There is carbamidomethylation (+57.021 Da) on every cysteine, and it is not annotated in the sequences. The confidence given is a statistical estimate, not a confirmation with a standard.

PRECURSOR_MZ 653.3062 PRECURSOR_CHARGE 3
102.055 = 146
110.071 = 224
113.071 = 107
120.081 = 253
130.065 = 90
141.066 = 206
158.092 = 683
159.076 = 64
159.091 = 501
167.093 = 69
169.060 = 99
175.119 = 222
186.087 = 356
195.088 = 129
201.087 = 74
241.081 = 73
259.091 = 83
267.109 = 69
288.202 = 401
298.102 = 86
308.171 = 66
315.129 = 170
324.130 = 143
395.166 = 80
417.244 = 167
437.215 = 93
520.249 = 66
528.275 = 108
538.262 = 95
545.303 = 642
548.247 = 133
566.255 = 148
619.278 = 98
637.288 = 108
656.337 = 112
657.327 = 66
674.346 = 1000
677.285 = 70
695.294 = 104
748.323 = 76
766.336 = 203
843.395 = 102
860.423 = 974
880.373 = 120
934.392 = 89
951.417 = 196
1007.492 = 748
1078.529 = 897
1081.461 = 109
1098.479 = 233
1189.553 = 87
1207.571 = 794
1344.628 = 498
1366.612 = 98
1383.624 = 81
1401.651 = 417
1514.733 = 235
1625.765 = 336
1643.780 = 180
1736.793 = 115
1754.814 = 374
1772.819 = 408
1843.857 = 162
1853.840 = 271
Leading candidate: NAEELGHEAFWEQELR
Confidence: 99%
Chemical formula: C86H124N24O29 | Backbone bonds with an ion: 15 of 15 | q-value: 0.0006 | Neutral mass: 1956.897 Da | Order not shown by the fragments: none
Peaks accounted for:
102.055 = 146 (immonium E)
110.071 = 224 (immonium H)
113.071 = 107 (?)
120.081 = 253 (immonium F)
130.065 = 90 (?)
141.066 = 206 (?)
158.092 = 683 (a2)
159.076 = 64 (?)
159.091 = 501 (immonium W)
167.093 = 69 (int GH-CO)
169.060 = 99 (b2-NH3)
175.119 = 222 (y1)
186.087 = 356 (b2)
195.088 = 129 (int GH)
201.087 = 74 (int AE)
241.081 = 73 (int EE-H2O)
259.091 = 83 (int EE)
267.109 = 69 (int HE)
288.202 = 401 (y2)
298.102 = 86 (b3-NH3)
308.171 = 66 (int LGH)
315.129 = 170 (b3)
324.130 = 143 (int GHE)
395.166 = 80 (int GHEA)
417.244 = 167 (y3)
437.215 = 93 (int ELGH)
520.249 = 66 (?)
528.275 = 108 (y4-NH3)
538.262 = 95 (?)
545.303 = 642 (y4)
548.247 = 133 (?)
566.255 = 148 (?)
619.278 = 98 (?)
637.288 = 108 (?)
656.337 = 112 (y5-H2O)
657.327 = 66 (?)
674.346 = 1000 (y5)
677.285 = 70 (?)
695.294 = 104 (?)
748.323 = 76 (?)
766.336 = 203 (?)
843.395 = 102 (y6-NH3)
860.423 = 974 (y6)
880.373 = 120 (b8)
934.392 = 89 (b9-NH3)
951.417 = 196 (b9)
1007.492 = 748 (y7)
1078.529 = 897 (y8)
1081.461 = 109 (b10-NH3)
1098.479 = 233 (b10)
1189.553 = 87 (y9-H2O)
1207.571 = 794 (y9)
1344.628 = 498 (y10)
1366.612 = 98 (?)
1383.624 = 81 (?)
1401.651 = 417 (y11)
1514.733 = 235 (y12)
1625.765 = 336 (y13-H2O)
1643.780 = 180 (y13)
1736.793 = 115 (?)
1754.814 = 374 (y14-H2O)
1772.819 = 408 (y14)
1843.857 = 162 (y15)
1853.840 = 271 (?)

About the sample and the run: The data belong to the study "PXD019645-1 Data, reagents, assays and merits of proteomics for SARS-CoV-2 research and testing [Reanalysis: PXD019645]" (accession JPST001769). The data also served to build spectral libraries for DIA and PRM assays of SARS-CoV-2 proteins. Protease for the digest: trypsin. Instrument | Orbitrap Fusion Lumos.